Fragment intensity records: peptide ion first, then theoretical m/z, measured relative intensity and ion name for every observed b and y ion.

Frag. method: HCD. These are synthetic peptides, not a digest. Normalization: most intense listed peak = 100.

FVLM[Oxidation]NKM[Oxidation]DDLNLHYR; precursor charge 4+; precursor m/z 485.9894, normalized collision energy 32
475.241/100% y3
702.368/60% y5
338.182/60% y2
565.604/59% y13^3+
588.325/51% y4
247.144/40% b2
408.230/36% y6^2+
175.119/31% y1
238.124/31% y3^2+
294.666/20% y4^2+
717.843/20% y11^2+
527.910/18% y12^3+
351.688/17% y5^2+
596.774/15% y9^2+
815.452/12% y6
465.743/12% y7^2+
791.361/11% y12^2+
598.627/10% y14^3+
660.822/9% y10^2+
1045.506/8% y8
478.898/8% y11^3+
930.479/7% y7
440.884/5% y10^3+
360.228/3% b3

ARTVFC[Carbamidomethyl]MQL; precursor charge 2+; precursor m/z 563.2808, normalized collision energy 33
735.361/100% b6
575.330/61% b5
866.401/47% b7
428.262/22% b4
994.460/21% b8
132.102/13% y1
368.184/13% b6^2+
260.160/10% y2
288.169/6% b5^2+
228.146/4% b2
391.201/3% y3
329.193/3% b3
433.704/1% b7^2+

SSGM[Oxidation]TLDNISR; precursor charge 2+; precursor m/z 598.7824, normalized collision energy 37
604.305/100% y5
818.437/94% y7
489.278/79% y4
717.389/74% y6
262.151/36% y2
232.093/31% b3
175.119/26% y1
175.071/18% b2
375.235/14% y3
379.128/9% b4
1022.494/5% y9
965.472/3% y8
359.198/2% y6^2+
480.176/1% b5
409.722/1% y7^2+
1109.526/1% y10